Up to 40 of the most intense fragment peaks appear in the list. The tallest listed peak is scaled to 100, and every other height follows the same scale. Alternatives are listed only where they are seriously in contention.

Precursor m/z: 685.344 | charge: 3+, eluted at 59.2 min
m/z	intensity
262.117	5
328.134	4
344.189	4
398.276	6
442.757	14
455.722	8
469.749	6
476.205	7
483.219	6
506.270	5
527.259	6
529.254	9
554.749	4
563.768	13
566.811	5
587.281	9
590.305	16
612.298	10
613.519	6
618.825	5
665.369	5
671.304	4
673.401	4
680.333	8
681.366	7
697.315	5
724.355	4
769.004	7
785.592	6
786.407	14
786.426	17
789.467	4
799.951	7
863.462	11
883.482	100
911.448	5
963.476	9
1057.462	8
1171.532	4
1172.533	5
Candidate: LPTM(+15.99)EGPPAFNPPVPFNGR
Match probability: 60%
Measured neutral mass: 2053.010 Da
Explained peaks:
262.117	5	n/a
328.134	4	n/a
344.189	4	n/a
398.276	6	n/a
442.757	14	n/a
455.722	8	n/a
469.749	6	n/a
476.205	7	n/a
483.219	6	n/a
506.270	5	n/a
527.259	6	int. PPAFN
529.254	9	n/a
554.749	4	n/a
563.768	13	n/a
566.811	5	n/a
587.281	9	n/a
590.305	16	y5
612.298	10	n/a
613.519	6	n/a
618.825	5	n/a
665.369	5	n/a
671.304	4	n/a
673.401	4	n/a
680.333	8	n/a
681.366	7	n/a
697.315	5	n/a
724.355	4	n/a
769.004	7	n/a
785.592	6	n/a
786.407	14	n/a
786.426	17	y7
789.467	4	n/a
799.951	7	n/a
863.462	11	n/a
883.482	100	y8
911.448	5	n/a
963.476	9	n/a
1057.462	8	n/a
1171.532	4	b11
1172.533	5	b11 isotope

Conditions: The material is from Bos taurus. The sample: material: feces; setting: rewilded free-ranging herd, forest and coastal foraging; extract: microbial cell protein, in-gel tryptic digest. The enzyme used for digestion was trypsin. The mass spectrometer was timsTOF Pro.